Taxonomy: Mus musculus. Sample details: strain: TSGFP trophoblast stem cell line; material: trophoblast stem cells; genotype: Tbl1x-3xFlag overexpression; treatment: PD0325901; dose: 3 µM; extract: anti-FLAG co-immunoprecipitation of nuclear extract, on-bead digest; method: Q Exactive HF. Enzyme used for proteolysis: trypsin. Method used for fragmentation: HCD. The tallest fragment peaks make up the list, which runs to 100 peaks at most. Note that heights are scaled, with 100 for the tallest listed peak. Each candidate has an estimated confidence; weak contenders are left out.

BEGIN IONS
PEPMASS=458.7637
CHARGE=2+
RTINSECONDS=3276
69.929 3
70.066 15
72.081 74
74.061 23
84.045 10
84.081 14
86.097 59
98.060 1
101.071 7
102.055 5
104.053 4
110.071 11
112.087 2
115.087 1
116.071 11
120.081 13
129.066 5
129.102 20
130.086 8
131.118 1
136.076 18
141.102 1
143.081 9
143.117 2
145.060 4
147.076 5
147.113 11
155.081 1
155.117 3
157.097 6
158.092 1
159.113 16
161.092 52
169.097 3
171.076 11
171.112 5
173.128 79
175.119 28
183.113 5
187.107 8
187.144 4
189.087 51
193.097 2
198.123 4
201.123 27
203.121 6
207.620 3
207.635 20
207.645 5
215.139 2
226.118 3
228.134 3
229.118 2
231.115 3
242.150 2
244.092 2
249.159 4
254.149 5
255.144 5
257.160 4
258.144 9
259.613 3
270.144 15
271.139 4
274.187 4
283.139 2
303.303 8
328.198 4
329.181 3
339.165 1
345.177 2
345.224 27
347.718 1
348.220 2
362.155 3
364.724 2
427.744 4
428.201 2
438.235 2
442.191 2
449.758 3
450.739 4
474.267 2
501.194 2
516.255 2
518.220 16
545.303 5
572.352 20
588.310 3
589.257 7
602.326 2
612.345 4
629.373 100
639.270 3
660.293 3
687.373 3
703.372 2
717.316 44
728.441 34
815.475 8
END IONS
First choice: TSVGNIAVR
Certainty: near certain, 99%
PTMs: none; Elemental formula: C38H69N13O13; Monoisotopic mass: 915.5138 Da; Precursor error: -1.0 ppm; Matched intensity: 55%; Species: Mus musculus; Observed mass: 915.513 Da
Fragment assignments: 175.12 y1; 274.19 y2; 345.22 y3; 572.35 y5; 629.37 y6; 728.44 y7; 364.72 y7++; 815.48 y8; 189.09 b2; 345.18 b4; 158.09 y1-NH3; 257.16 y2-NH3; 328.20 y3-NH3; 612.35 y6-NH3; 171.08 b2-H2O; 270.14 b3-H2O; 442.19 b5-NH3; 74.06 a1; 161.09 a2; 449.76 precursor-H2O++; 129.10 internal-VG-CO; 143.12 internal-AV-CO; 157.10 internal-VG; 159.11 internal-SV-CO; 169.10 internal-SV-H2O; 171.11 internal-AV; 187.11 internal-SV; 228.13 internal-NI; 271.14 internal-VGN; 72.08 imm V; 86.10 imm L/I; 112.09 imm R-NH3